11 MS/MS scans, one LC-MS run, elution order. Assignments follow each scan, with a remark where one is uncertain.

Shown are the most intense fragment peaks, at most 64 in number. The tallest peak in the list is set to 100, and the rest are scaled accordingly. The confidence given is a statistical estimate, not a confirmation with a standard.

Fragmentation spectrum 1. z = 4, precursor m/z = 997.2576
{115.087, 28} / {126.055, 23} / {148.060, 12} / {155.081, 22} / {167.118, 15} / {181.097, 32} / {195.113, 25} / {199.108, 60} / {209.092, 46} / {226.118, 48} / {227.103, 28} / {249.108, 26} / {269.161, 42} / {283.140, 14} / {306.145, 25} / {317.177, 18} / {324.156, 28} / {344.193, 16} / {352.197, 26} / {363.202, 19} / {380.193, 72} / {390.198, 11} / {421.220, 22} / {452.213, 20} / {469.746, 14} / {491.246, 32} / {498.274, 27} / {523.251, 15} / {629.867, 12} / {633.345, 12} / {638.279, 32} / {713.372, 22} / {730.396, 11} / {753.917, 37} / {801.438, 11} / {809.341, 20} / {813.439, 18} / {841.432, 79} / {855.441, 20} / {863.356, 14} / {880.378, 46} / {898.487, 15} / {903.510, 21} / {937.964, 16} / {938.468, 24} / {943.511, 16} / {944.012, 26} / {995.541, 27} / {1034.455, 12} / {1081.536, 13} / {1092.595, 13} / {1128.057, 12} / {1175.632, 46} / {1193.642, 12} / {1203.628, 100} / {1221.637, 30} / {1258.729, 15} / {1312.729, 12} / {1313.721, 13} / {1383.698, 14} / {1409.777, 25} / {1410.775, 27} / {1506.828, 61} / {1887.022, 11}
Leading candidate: EPPPPGRQPPPAPPEQADGNAPGPQPPPVRIQDIKTEN, 60%
Fragment annotation: int(PG) at 155.081, int(PP-28) at 167.118, int(PP) at 195.113, a2 at 199.108, b2-18 at 209.092, int(QP) at 226.118, b2 at 227.103, int(NAP) at 283.140, b3-18 at 306.145, b3 at 324.156, int(PPPA) at 363.202, int(PGPQ) at 380.193, b8-18^2+ at 421.220, int(PPEQ) at 452.213, b9-18^2+ at 469.746, y4 at 491.246, int(PPEQA) at 523.251, int(PPPGRQ) at 633.345, int(PPEQAD) at 638.279, b7-18 at 713.372, y13^2+ at 753.917, b8-18 at 841.432, y17^2+ at 943.511, y17^2+ iso1 at 944.012, a12 at 1193.642, b12-18 at 1203.628, b12 at 1221.637, y11 at 1312.729, y11 iso1 at 1313.721, y12 at 1409.777, y12 iso1 at 1410.775, y13 at 1506.828

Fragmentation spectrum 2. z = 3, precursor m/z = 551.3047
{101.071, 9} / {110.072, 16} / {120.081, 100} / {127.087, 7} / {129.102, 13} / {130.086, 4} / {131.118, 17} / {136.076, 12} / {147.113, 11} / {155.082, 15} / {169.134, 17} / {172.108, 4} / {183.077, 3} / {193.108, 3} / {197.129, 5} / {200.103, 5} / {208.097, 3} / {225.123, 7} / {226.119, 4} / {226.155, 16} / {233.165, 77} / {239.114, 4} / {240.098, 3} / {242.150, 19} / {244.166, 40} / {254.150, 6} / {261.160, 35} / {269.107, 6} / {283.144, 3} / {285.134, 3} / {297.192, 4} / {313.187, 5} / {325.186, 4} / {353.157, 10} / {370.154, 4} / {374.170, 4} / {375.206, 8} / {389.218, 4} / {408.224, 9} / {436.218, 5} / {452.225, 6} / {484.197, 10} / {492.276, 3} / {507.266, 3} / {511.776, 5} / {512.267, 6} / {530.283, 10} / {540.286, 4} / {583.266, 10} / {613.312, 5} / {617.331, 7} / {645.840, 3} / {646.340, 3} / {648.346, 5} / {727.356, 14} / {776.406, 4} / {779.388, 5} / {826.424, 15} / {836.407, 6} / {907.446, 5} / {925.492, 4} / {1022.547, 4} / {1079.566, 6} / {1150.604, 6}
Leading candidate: LFLQAGPVVNTHMPK, 99%
Theoretical neutral mass: 1650.8916 Da
Fragment annotation: imm. Q at 101.071, imm. H at 110.072, imm. F at 120.081, int(GP-28) at 127.087, y1-18 at 129.102, y1-17 at 130.086, y1 at 147.113, int(GP) at 155.082, int(PV-28) at 169.134, int(QA-28) at 172.108, int(PV) at 197.129, int(QA) at 200.103, int(AGP) at 226.119, y2-18 at 226.155, a2 at 233.165, int(TH) at 239.114, int(LQ) at 242.150, y2 at 244.166, int(GPV) at 254.150, b2 at 261.160, int(HM) at 269.107, int(LQA) at 313.187, int(AGPV) at 325.186, int(NTH) at 353.157, int(THM) at 370.154, y3 at 375.206, int(FLQ) at 389.218, int(VNTH) at 452.225, int(NTHM) at 484.197, y9^2+ at 511.776, y4 at 512.267, y10^2+ at 540.286, y5 at 613.312, int(PVVNTH) at 648.346, y6 at 727.356, y7 at 826.424, y8 at 925.492, y9 at 1022.547, y10 at 1079.566, y11 at 1150.604

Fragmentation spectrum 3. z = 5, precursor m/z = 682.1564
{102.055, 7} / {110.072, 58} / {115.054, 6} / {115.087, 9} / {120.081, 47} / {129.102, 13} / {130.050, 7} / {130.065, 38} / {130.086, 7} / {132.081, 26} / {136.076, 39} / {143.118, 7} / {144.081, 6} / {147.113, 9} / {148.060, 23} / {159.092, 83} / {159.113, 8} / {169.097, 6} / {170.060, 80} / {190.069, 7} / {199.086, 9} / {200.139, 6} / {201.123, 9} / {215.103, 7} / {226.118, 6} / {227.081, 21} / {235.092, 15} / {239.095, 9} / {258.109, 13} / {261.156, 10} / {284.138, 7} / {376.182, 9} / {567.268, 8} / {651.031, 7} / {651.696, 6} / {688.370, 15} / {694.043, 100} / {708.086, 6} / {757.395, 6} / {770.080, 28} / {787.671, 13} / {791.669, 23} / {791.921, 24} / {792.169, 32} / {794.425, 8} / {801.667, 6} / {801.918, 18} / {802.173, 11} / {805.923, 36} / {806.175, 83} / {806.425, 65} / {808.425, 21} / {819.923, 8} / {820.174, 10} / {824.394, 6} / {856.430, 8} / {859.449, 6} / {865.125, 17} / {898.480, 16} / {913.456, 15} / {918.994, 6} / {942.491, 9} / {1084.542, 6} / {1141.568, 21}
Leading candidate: WGPSRMVGLDIDSRLIHSARQNIRHYLSE, 90%
Theoretical neutral mass: 3405.7477 Da
Fragment annotation: imm. E at 102.055, imm. H at 110.072, y1-18 at 130.050, imm. Y at 136.076, y1 at 148.060, imm. W at 159.092, y2 at 235.092, b5-17^2+ at 284.138, b5-17 at 567.268, y17^3+ at 694.043, y19^3+ at 770.080, y20^3+ at 808.425, y22^3+ at 865.125, y15^2+ at 918.994, y9-18 at 1141.568

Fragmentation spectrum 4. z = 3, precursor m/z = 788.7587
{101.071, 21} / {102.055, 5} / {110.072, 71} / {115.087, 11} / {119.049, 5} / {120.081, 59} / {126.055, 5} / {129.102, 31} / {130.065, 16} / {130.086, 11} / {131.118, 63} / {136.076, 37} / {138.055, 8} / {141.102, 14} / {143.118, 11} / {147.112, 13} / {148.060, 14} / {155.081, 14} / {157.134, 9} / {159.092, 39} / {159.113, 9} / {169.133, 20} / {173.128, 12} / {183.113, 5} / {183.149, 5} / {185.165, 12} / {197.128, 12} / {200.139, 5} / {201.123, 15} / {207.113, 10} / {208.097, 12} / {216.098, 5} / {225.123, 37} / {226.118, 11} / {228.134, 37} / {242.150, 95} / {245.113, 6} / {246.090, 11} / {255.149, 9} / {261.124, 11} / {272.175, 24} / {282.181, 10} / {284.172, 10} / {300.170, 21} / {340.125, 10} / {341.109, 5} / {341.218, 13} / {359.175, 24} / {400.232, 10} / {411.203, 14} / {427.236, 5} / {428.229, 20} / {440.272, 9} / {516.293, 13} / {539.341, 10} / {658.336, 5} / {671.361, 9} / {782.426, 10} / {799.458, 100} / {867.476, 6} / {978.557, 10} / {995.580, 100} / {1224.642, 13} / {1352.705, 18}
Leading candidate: LQWLLNMIQNDPVPYVRHK, 99%
Theoretical neutral mass: 2363.2572 Da
Fragment annotation: imm. Q at 101.071, imm. H at 110.072, y1-18 at 129.102, y1-17 at 130.086, imm. Y at 136.076, y1 at 147.112, imm. W at 159.092, int(PV-28) at 169.133, int(PV) at 197.128, int(LN-28) at 200.139, b2-17 at 225.123, int(LN) at 228.134, b2 at 242.150, int(NM) at 246.090, int(PY) at 261.124, int(WL-28) at 272.175, y2 at 284.172, int(WL) at 300.170, int(LLN) at 341.218, int(LNM) at 359.175, y6^2+ at 400.232, b3-17 at 411.203, b3 at 428.229, y3 at 440.272, int(PYVR) at 516.293, y4 at 539.341, y6-17 at 782.426, y6 at 799.458, y8-17 at 978.557, y8 at 995.580, y10 at 1224.642, y11 at 1352.705

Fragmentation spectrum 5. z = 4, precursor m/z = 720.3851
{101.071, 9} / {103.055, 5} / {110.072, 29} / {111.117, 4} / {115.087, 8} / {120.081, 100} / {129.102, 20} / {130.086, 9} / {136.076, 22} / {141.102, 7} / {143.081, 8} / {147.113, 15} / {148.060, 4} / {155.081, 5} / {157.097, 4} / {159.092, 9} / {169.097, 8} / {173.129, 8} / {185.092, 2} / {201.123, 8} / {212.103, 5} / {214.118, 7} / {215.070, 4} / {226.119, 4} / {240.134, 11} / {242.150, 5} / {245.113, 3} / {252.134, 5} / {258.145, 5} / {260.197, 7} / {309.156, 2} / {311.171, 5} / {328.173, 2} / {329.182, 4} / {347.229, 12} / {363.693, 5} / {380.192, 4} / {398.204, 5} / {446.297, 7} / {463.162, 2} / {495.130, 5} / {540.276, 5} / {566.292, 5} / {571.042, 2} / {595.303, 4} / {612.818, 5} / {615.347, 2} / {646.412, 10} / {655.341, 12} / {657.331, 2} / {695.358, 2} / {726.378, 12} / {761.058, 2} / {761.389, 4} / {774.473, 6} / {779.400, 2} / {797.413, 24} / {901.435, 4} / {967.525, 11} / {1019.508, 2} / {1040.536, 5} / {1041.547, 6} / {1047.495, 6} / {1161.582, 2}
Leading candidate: KEPAASAAAFPSQRTSWGFLQSLVSIK isolated at M+1, 90%
Theoretical neutral mass: 2876.5185 Da
Fragment annotation: imm. Q at 101.071, int(AA-28) at 115.087, imm. F at 120.081, y1-18 at 129.102, y1-17 at 130.086, int(AA) at 143.081, y1 at 147.113, int(PS-28) at 157.097, imm. W at 159.092, b3-18^2+ at 169.097, int(SL-28) at 173.129, int(PS) at 185.092, int(SL) at 201.123, int(AAA) at 214.118, b2-18 at 240.134, int(LQ) at 242.150, b2 at 258.145, y2 at 260.197, int(LQS-18) at 311.171, b7^2+ at 328.173, int(LQS) at 329.182, y3 at 347.229, b8^2+ at 363.693, int(PAASA) at 398.204, y4 at 446.297, b6-18 at 566.292, y6 at 646.412, b7 at 655.341, int(PSQRTS) at 657.331, b8 at 726.378, y7 at 774.473, b9-18 at 779.400, b9 at 797.413, y17^2+ at 967.525

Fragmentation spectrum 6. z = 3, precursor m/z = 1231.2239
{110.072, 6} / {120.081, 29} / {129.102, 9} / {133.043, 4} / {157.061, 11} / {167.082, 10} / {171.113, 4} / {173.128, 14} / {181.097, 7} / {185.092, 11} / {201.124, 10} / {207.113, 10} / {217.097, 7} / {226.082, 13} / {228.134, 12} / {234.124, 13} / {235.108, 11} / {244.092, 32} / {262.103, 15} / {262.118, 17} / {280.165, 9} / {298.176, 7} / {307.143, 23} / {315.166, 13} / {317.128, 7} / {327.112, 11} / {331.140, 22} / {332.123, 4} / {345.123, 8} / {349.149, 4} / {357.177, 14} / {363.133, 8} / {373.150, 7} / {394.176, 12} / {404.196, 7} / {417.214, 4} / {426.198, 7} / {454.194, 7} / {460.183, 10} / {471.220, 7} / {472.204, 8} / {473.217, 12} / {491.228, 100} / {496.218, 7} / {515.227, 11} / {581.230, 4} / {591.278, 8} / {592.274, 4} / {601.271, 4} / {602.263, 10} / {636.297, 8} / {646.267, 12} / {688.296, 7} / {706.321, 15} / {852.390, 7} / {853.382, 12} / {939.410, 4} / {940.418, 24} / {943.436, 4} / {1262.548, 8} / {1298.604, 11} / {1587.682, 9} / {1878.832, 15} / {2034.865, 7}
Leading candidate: SSSLNFSFPSLPTMGQMPGHSSDTSGLSFSQPSC[Carbamidomethyl]K isolated at M+1, 90%
Theoretical neutral mass: 3689.6436 Da
Fragment annotation: imm. H at 110.072, imm. F at 120.081, y1-18 at 129.102, imm. C(cam) at 133.043, b2-18 at 157.061, int(PS-18) at 167.082, int(GL) at 171.113, int(SL-28) at 173.128, int(PS) at 185.092, int(SL) at 201.124, int(FS-28) at 207.113, int(FS-18) at 217.097, int(LN) at 228.134, int(NF-28) at 234.124, int(FS) at 235.108, b3-18 at 244.092, b3 at 262.103, int(NF) at 262.118, int(PSL-18) at 280.165, int(PSL) at 298.176, y2 at 307.143, int(SLN) at 315.166, int(MGQ) at 317.128, int(PSC[Carbamidomethyl]-18) at 327.112, int(NFS-18) at 331.140, int(PSC[Carbamidomethyl]) at 345.123, int(NFS) at 349.149, b4-18 at 357.177, y3 at 394.176, b5-18 at 471.220, b5-17 at 472.204, y4-18 at 473.217, y4 at 491.228, int(NFSF) at 496.218, int(PTMGQ) at 515.227, int(PGHSSD) at 581.230, y5-18 at 601.271, y5-17 at 602.263, b6 at 636.297, int(PTMGQM) at 646.267, y6 at 706.321, b8-18 at 852.390, y7 at 853.382, y8 at 940.418, y24^2+ at 1262.548, y12 at 1298.604, y15 at 1587.682, y18 at 1878.832

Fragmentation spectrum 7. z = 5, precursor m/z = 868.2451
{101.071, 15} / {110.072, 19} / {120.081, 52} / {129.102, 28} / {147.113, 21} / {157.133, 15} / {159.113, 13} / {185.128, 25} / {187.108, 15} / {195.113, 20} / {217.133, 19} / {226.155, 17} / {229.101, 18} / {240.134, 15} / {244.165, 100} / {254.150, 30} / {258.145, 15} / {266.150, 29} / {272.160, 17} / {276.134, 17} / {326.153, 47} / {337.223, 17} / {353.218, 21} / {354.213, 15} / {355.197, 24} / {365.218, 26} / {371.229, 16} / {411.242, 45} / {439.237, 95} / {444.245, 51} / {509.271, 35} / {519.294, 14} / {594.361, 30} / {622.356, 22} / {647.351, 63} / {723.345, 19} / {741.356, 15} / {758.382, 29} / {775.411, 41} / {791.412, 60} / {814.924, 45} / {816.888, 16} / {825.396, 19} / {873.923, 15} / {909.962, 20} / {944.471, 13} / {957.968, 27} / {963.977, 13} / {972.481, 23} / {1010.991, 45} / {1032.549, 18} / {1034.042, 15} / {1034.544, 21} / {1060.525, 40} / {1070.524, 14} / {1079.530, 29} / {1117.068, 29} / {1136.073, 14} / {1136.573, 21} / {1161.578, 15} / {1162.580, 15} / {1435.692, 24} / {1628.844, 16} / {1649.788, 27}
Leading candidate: VDPFYRHSLFHSYPPAVSGIPPMIPPTGPFGSLQGAFQPK, 90%
Theoretical neutral mass: 4336.1932 Da
Fragment annotation: imm. Q at 101.071, imm. H at 110.072, imm. F at 120.081, y1-18 at 129.102, y1 at 147.113, a2 at 187.108, y2-18 at 226.155, int(AVS-18) at 240.134, y2 at 244.165, int(AVS) at 258.145, int(PPA) at 266.150, int(GAF) at 276.134, int(PPM) at 326.153, y3-18 at 354.213, y3-17 at 355.197, int(PPAV) at 365.218, int(IPPM) at 439.237, int(PPAVSG) at 509.271, y4 at 519.294, y6 at 647.351, y7-17 at 758.382, y7 at 775.411, y16^2+ at 814.924, b13-17^2+ at 816.888, b13^2+ at 825.396, b14^2+ at 873.923, b16^2+ at 957.968, y10 at 1032.549, y20^2+ at 1034.042, y20^2+ iso1 at 1034.544, b19-18^2+ at 1070.524, b19^2+ at 1079.530, b20^2+ at 1136.073, b20^2+ iso1 at 1136.573, y11-17 at 1162.580, y16 at 1628.844, b13 at 1649.788

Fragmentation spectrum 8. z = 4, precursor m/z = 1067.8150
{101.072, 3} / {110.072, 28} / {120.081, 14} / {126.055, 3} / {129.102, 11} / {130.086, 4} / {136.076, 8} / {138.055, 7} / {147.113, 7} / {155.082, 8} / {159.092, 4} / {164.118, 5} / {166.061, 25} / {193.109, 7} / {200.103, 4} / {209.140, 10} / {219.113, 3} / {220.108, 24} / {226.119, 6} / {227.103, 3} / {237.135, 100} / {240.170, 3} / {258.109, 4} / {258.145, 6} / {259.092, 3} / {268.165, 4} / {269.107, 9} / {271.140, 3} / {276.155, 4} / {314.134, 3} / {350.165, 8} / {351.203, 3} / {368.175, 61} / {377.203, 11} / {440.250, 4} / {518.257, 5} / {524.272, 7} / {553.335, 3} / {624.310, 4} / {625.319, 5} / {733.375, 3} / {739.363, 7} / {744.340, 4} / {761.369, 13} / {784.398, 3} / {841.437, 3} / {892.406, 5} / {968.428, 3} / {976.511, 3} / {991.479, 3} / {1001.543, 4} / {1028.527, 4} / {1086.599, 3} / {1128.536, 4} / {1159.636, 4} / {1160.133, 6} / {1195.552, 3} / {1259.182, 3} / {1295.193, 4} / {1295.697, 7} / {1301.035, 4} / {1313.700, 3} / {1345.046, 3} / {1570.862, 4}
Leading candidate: VHMPQNGINHPGITALAQAFAVNPLLRVINLNDNTFTEK, 90%
Theoretical neutral mass: 4267.2324 Da
Fragment annotation: imm. Q at 101.072, imm. H at 110.072, imm. F at 120.081, y1-18 at 129.102, y1-17 at 130.086, y1 at 147.113, int(PG) at 155.082, int(AQ) at 200.103, a2 at 209.140, int(AF) at 219.113, int(PQ) at 226.119, b2 at 237.135, y2-18 at 258.145, int(PGI) at 268.165, int(HM) at 269.107, int(AQA) at 271.140, y2 at 276.155, b3-18 at 350.165, b3 at 368.175, y3 at 377.203, int(PGITA) at 440.250, y4 at 524.272, int(PGITAL) at 553.335, int(PQNGIN) at 624.310, y5 at 625.319, y6 at 739.363, b15^2+ at 784.398, y8 at 968.428, b9 at 991.479, b10 at 1128.536, y20^2+ at 1159.636, y20^2+ iso1 at 1160.133, y10 at 1195.552, y22^2+ at 1259.182, y36^3+ at 1301.035, y29^2+ at 1570.862

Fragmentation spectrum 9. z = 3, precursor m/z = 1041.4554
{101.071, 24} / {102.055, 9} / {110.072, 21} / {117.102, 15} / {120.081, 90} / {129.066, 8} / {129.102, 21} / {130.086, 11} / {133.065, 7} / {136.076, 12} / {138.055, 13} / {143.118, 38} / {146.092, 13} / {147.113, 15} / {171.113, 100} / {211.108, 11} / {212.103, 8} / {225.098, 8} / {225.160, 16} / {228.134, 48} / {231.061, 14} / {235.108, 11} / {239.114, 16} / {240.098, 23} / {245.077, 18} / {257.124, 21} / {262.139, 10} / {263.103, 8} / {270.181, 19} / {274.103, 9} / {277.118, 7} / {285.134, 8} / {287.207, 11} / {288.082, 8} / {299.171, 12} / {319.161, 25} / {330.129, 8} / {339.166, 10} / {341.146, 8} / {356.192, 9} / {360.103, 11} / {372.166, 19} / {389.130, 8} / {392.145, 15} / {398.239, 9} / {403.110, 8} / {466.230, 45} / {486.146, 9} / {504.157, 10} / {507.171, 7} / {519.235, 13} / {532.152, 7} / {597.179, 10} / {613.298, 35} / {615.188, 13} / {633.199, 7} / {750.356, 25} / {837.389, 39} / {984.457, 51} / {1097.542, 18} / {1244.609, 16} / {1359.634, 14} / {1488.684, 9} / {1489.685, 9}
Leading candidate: VAVQQTGDDDEVDDFEDFIFSHFFGDK, 99%
Theoretical neutral mass: 3121.3465 Da
Fragment annotation: imm. Q at 101.071, imm. E at 102.055, imm. H at 110.072, imm. F at 120.081, y1-18 at 129.102, y1-17 at 130.086, a2 at 143.118, y1 at 147.113, b2 at 171.113, int(SH) at 225.098, int(VQ) at 228.134, int(DD) at 231.061, int(FS) at 235.108, int(DE) at 245.077, int(QQ) at 257.124, y2 at 262.139, int(DF) at 263.103, b3 at 270.181, int(TGD) at 274.103, int(FE) at 277.118, int(HF) at 285.134, int(GDD) at 288.082, int(AVQ) at 299.171, y3 at 319.161, int(VDD) at 330.129, int(VQQ) at 356.192, int(DDE) at 360.103, int(FSH) at 372.166, int(TGDD) at 389.130, int(DFE) at 392.145, b4 at 398.239, int(GDDD) at 403.110, y4 at 466.230, int(DDFE) at 507.171, int(FSHF) at 519.235, y5 at 613.298, y6 at 750.356, y7 at 837.389, y8 at 984.457, y9 at 1097.542, y10 at 1244.609, y11 at 1359.634, y12 at 1488.684, y12 iso1 at 1489.685

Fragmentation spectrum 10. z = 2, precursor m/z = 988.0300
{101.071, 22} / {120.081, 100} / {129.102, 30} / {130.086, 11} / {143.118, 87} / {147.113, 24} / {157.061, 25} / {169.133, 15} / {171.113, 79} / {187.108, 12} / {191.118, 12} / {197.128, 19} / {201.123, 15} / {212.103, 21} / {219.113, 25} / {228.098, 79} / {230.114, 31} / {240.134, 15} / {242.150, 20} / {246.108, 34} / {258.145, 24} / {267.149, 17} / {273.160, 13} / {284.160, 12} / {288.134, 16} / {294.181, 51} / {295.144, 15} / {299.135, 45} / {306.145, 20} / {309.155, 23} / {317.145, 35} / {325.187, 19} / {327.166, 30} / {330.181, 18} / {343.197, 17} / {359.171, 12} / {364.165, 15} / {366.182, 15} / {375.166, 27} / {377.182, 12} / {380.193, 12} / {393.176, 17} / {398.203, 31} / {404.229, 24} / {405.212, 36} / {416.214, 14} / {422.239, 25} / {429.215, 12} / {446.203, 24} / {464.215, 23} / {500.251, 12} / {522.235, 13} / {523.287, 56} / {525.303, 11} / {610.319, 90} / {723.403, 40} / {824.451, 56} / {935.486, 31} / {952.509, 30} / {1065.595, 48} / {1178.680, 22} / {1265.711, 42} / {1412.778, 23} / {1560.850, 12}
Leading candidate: AVSSAFFSLLQTLSTQFK, 99%
Theoretical neutral mass: 1974.0462 Da
Fragment annotation: imm. Q at 101.071, imm. F at 120.081, y1-18 at 129.102, y1-17 at 130.086, a2 at 143.118, y1 at 147.113, b2 at 171.113, int(VS) at 187.108, int(AF-28) at 191.118, int(SL) at 201.123, int(QT-18) at 212.103, int(AF) at 219.113, int(SSA-18) at 228.098, int(QT) at 230.114, b3-18 at 240.134, int(LQ) at 242.150, int(SSA) at 246.108, b3 at 258.145, int(FF-28) at 267.149, int(SAF-18) at 288.134, y2 at 294.181, int(FF) at 295.144, int(STQ-18) at 299.135, int(SAF) at 306.145, int(STQ) at 317.145, int(LQT-18) at 325.187, b4-18 at 327.166, int(LQT) at 343.197, int(TQF-18) at 359.171, int(AFF) at 366.182, int(TQF) at 377.182, int(SSAF) at 393.176, b5-18 at 398.203, y3-18 at 404.229, y3-17 at 405.212, b5 at 416.214, y3 at 422.239, int(STQF) at 464.215, y4 at 523.287, y5 at 610.319, y6 at 723.403, y7 at 824.451, y8-17 at 935.486, y8 at 952.509, y9 at 1065.595, y10 at 1178.680, y11 at 1265.711, y12 at 1412.778

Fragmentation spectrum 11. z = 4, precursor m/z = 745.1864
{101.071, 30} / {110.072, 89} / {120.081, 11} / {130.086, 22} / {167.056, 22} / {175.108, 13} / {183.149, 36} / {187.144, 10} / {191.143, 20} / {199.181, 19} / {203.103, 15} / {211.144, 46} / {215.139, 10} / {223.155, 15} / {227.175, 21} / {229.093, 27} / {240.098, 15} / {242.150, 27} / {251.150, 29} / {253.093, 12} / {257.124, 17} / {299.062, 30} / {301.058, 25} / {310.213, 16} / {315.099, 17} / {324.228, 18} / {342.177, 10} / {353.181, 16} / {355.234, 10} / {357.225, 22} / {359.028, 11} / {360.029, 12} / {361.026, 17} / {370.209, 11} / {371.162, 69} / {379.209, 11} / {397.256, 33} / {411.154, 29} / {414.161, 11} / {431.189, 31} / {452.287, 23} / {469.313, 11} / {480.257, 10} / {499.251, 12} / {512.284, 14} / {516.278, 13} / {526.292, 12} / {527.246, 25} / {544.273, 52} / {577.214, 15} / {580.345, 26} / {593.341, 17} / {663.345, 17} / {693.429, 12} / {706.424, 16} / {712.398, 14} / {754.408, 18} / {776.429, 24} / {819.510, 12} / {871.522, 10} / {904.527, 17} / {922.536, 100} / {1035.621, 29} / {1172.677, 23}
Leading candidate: TTNNIPLLQQILLTLQHLPLTVDHLK isolated at M+1, 90%
Theoretical neutral mass: 2975.7172 Da
Fragment annotation: imm. Q at 101.071, imm. H at 110.072, y1-17 at 130.086, a2 at 175.108, b2 at 203.103, int(IPL) at 324.228, int(NNI) at 342.177, int(LLQ) at 355.234, int(LQQ) at 370.209, int(LQH) at 379.209, y3 at 397.256, b4-17 at 414.161, b4 at 431.189, int(PLLQ) at 452.287, int(TLQH) at 480.257, y4 at 512.284, a5 at 516.278, b5-17 at 527.246, b5 at 544.273, int(PLLQQ) at 580.345, y5-18 at 593.341, int(PLTVDH) at 663.345, int(PLLQQI) at 693.429, y6 at 712.398, b7 at 754.408, y8-18 at 904.527, y8 at 922.536, y9 at 1035.621, y10 at 1172.677

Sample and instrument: Material from Homo sapiens was analysed. Recorded for this sample: material: cells; method: Q Exactive LC-MS/MS. Fragmentation type: HCD.